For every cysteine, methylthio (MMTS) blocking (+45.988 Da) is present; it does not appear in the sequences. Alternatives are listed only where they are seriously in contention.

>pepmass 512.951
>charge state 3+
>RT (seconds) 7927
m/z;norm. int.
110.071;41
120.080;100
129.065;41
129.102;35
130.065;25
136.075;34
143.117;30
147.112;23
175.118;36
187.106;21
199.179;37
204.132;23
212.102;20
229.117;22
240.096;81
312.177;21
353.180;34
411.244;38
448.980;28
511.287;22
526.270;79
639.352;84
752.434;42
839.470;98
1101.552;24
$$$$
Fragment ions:
y1	175.118
y2	312.177
y3	411.244
y4	526.270
y5	639.352
y6	752.434
y7	839.470
b2-H2O	240.096
b3-H2O	353.180
internal VS	187.106
internal LD	229.117
imm H	110.071
Ranked matches:
  EQLLDVSLLDVHR 0.99
Modified residues: none
Elemental formula: C67H113N19O22
Intensity explained: 58%
Backbone bonds with an ion: 7 of 12
Protein: Presequence protease, mitochondrial (CYM1, P32898)
Position in protein: 943-955
Order not shown by the fragments: E1-V6

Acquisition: Species of origin: Saccharomyces cerevisiae. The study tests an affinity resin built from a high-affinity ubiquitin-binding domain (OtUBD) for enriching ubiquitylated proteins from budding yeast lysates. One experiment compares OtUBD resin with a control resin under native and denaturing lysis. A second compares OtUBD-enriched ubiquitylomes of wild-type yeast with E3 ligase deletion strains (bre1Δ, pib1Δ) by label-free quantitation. Sample conditions: material: whole cell lysate, affinity pulldown eluate; medium: YPD; time: mid-exponential phase. Cleaved with trypsin. Acquired on Q Exactive.